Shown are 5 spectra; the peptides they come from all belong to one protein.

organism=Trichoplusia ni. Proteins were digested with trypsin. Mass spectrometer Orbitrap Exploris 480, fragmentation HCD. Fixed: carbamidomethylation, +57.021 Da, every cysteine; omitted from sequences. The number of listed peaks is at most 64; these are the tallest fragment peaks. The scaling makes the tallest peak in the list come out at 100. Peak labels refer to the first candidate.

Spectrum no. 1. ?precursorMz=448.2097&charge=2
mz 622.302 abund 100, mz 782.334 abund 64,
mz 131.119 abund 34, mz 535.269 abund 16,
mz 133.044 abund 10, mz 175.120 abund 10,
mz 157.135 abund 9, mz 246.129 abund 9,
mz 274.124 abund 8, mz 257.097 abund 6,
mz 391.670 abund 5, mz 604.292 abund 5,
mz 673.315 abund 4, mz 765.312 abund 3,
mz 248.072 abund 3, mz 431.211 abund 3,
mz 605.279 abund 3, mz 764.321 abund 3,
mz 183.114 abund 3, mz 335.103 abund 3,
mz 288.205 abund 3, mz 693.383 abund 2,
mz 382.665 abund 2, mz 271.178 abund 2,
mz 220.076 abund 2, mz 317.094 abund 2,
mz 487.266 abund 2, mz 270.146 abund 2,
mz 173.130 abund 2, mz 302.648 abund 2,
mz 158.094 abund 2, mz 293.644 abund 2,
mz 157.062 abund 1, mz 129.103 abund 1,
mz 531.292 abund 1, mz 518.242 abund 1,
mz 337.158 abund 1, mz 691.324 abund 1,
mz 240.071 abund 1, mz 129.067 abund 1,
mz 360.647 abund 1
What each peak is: 175.120 y1, 288.205 y2, 535.269 y4, 622.302 y5, 782.334 y6, 391.670 y6(2+), 274.124 b2, 158.094 y1-NH3, 271.178 y2-NH3, 431.211 y3-NH3, 518.242 y4-NH3, 604.292 y5-H2O, 605.279 y5-NH3, 302.648 y5-H2O(2+), 764.321 y6-H2O, 765.312 y6-NH3, 382.665 y6-H2O(2+), 246.129 a2, 220.076 internal CS-CO, 248.072 internal CS, 317.094 internal CSS-H2O, 335.103 internal CSS, 133.044 Imm-C(cam)
ID: LCSSCIR 0.99

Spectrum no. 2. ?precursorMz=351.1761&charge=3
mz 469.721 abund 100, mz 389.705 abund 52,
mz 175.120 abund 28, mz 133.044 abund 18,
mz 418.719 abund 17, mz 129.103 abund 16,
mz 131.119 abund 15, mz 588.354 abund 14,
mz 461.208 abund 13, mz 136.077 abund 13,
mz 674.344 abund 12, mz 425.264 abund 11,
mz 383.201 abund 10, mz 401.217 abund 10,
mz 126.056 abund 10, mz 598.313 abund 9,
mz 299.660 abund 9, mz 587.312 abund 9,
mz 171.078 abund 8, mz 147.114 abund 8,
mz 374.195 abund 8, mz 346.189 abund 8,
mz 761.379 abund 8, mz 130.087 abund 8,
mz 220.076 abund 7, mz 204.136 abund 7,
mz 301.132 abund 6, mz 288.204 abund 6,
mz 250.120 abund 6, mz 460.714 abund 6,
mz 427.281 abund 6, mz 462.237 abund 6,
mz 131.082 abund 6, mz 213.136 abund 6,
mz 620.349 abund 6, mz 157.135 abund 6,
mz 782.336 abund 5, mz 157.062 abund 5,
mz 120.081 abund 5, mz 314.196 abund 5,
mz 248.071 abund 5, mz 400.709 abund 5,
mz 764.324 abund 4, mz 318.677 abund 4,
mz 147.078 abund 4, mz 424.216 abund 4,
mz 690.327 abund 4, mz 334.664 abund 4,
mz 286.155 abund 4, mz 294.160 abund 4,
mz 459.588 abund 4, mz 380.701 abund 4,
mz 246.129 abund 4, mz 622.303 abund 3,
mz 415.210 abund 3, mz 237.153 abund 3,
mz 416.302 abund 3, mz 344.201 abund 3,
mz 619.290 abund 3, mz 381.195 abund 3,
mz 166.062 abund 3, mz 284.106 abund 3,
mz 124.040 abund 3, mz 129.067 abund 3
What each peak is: 175.120 y1, 346.189 y5(2+), 389.705 y6(2+), 469.721 y7(2+), 314.196 y2-NH3, 427.281 y3-NH3, 587.312 y4-NH3, 294.160 y4-NH3(2+), 674.344 y5-NH3, 761.379 y6-NH3, 380.701 y6-H2O(2+), 381.195 y6-NH3(2+), 460.714 y7-H2O(2+), 461.208 y7-NH3(2+), 246.129 a2, 220.076 internal CS-CO, 248.071 internal CS, 133.044 Imm-C(cam)
ID: LCSSCIRR 0.99

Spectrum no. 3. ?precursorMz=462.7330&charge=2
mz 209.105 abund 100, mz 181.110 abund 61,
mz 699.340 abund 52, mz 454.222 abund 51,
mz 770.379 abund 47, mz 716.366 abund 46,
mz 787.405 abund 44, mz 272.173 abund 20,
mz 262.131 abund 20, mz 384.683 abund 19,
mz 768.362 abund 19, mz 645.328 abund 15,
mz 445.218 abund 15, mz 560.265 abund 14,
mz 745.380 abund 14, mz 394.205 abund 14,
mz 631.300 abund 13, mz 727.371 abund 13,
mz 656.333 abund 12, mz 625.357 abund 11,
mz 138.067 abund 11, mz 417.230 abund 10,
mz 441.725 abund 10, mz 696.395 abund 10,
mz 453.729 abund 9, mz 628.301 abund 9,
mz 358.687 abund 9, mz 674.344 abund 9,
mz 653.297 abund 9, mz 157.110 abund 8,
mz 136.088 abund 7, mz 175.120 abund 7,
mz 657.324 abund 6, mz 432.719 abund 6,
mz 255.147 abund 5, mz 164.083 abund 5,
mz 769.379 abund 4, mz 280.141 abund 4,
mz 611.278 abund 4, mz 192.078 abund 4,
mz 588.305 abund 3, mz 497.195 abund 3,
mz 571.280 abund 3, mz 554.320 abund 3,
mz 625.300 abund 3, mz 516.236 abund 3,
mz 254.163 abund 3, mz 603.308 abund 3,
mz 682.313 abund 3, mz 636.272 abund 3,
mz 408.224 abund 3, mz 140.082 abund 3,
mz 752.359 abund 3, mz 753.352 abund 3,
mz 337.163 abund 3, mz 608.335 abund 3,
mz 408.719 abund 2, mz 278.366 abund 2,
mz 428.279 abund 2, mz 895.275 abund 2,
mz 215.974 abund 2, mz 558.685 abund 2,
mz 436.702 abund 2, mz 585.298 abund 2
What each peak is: 175.120 y1, 272.173 y2, 428.279 y3, 588.305 y4, 645.328 y5, 716.366 y6, 358.687 y6(2+), 787.405 y7, 394.205 y7(2+), 209.105 b2, 280.141 b3, 337.163 b4, 497.195 b5, 653.297 b6, 157.110 y1-H2O, 254.163 y2-H2O, 255.147 y2-NH3, 571.280 y4-NH3, 628.301 y5-NH3, 699.340 y6-NH3, 770.379 y7-NH3, 262.131 b3-H2O, 636.272 b6-NH3, 181.110 a2, 625.300 a6, 453.729 prec-H2O(2+), 454.222 prec-NH3(2+)
ID: HAAGCRPR 0.99

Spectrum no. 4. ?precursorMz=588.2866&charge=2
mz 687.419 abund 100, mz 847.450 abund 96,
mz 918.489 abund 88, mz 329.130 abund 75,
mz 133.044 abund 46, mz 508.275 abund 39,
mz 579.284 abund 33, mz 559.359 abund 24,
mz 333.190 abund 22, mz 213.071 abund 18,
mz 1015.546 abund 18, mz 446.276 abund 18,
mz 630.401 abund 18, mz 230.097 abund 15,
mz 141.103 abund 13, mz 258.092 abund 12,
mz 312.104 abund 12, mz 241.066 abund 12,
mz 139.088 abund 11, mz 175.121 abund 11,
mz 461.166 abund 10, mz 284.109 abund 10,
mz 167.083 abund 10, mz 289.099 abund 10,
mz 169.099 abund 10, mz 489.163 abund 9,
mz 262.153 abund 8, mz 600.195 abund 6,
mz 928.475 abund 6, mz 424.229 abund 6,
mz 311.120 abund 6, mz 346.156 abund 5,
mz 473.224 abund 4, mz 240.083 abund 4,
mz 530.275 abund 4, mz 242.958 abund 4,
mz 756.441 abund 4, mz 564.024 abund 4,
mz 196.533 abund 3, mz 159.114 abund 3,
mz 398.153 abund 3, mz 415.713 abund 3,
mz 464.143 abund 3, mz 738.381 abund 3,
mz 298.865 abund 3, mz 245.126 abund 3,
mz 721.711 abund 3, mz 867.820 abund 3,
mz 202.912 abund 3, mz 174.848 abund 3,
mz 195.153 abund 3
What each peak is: 175.121 y1, 262.153 y2, 333.190 y3, 446.276 y4, 559.359 y5, 630.401 y6, 687.419 y7, 847.450 y8, 424.229 y8(2+), 918.489 y9, 1015.546 y10, 508.275 y10(2+), 258.092 b2, 329.130 b3, 489.163 b4, 245.126 y2-NH3, 415.713 y8-NH3(2+), 240.083 b2-H2O, 311.120 b3-H2O, 133.044 a1, 230.097 a2, 461.166 a4, 579.284 prec-H2O(2+), 141.103 internal PA-CO, 169.099 internal PA, 289.099 internal ACG
ID: CPACGALLASR 0.99

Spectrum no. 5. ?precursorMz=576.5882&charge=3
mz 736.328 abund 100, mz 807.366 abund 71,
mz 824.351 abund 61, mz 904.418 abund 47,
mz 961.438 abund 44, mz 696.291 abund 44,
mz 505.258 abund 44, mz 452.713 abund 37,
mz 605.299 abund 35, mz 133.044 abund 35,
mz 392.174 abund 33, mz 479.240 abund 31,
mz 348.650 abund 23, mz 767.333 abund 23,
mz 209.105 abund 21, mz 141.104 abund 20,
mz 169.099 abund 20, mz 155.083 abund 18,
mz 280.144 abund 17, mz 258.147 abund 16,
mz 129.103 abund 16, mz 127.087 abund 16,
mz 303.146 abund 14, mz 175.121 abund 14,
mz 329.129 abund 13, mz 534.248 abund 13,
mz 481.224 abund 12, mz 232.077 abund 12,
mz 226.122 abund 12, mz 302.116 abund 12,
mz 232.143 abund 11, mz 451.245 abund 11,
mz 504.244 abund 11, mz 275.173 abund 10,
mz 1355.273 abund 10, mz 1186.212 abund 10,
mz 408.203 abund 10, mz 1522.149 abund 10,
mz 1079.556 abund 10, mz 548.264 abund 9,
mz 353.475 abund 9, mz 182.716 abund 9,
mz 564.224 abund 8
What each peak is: 175.121 y1, 232.143 y2, 392.174 y3, 505.258 y4, 736.328 y6, 807.366 y7, 904.418 y8, 452.713 y8(2+), 961.438 y9, 481.224 y9(2+), 209.105 b2, 280.144 b3, 408.203 b5, 479.240 b6, 696.291 b8, 348.650 b8(2+), 767.333 b9, 824.351 b10, 451.245 a6, 127.087 internal GP-CO, 141.104 internal PA-CO, 155.083 internal GP, 169.099 internal PA, 226.122 internal AGP, 232.077 internal AC, 329.129 internal PAC, 133.044 Imm-C(cam)
ID: AHAAGACGAGPACALCGR 0.99

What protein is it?
GDNF-inducible zinc finger protein 1-like (LOC113495557, A0A7E5VP96).

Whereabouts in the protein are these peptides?
LCSSCIR (59-65), LCSSCIRR (59-66), AHAAGACGAGPACALCGR (199-216), HAAGCRPR (222-229), CPACGALLASR (230-240).

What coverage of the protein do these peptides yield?
Out of 411 residues, 45; that is 11%.